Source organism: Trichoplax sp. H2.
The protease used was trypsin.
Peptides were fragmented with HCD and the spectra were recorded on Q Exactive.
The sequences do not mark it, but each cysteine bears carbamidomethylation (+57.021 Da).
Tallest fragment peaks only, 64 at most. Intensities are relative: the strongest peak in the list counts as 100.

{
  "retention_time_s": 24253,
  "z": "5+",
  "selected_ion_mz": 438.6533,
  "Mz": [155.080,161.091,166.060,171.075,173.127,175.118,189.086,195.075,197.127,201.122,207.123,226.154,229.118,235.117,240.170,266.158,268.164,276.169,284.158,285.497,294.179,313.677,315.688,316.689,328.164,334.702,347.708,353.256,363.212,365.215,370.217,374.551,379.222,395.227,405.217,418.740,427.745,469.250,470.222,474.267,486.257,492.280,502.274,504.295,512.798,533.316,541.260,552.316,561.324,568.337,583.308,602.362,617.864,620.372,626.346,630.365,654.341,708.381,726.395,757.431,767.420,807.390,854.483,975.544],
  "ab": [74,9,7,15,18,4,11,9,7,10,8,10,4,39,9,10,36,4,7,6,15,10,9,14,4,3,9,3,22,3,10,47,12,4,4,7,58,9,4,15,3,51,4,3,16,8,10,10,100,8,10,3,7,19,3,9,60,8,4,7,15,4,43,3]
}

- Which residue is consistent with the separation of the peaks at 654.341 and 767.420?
  Gap of 113.079 observed, consistent with residue mass 113.084 for leucine or isoleucine (L/I).

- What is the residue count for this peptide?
  20 residues long.

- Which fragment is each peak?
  [(294.179, "y2 +FK"), (395.227, "y3 +T"), (492.280, "y4 +P"), (620.372, "y5 +K"), (757.431, "y6 +H"), (379.222, "y6++"), (854.483, "y7 +P"), (427.745, "y7++"), (285.497, "y7+++"), (512.798, "y9++ +GL"), (561.324, "y10++ +P"), (374.551, "y10+++"), (617.864, "y11++ +L"), (541.260, "b5"), (654.341, "b6 +L"), (767.420, "b7 +I"), (276.169, "y2-H2O"), (474.267, "y4-H2O"), (602.362, "y5-H2O"), (370.217, "y6-H2O++"), (418.740, "y7-H2O++"), (552.316, "y10-H2O++"), (469.250, "b9-H2O++"), (626.346, "a6"), (155.080, "int(PG)"), (161.091, "int(TS-CO)"), (171.075, "int(TS-H2O)"), (173.127, "int(SL-CO)"), (189.086, "int(TS)"), (201.122, "int(SL)"), (207.123, "int(PH-CO)"), (226.154, "int(PK)"), (229.118, "int(DL)"), (235.117, "int(PH)"), (266.158, "int(HK)"), (268.164, "int(LPG)"), (363.212, "int(PHK)"), (365.215, "int(PGLP)"), (470.222, "int(PKED)"), (502.274, "int(PGLPH)"), (583.308, "int(PKEDL)"), (630.365, "int(PGLPHK)"), (708.381, "int(PHKPTF)")]

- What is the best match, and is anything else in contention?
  {"APKEDLITSLPGLPHKPTFK": 0.99}

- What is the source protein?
  Carboxypeptidase (TRIADDRAFT_51073, B3SBA2, Trichoplax adhaerens), residues 9 to 28.

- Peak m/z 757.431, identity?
  At m/z 757.431 the ion is y6, which denotes the last 6 residues (HKPTFK), charge 1+.

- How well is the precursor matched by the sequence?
  Error +2.1 ppm vs. calculated m/z 438.6524.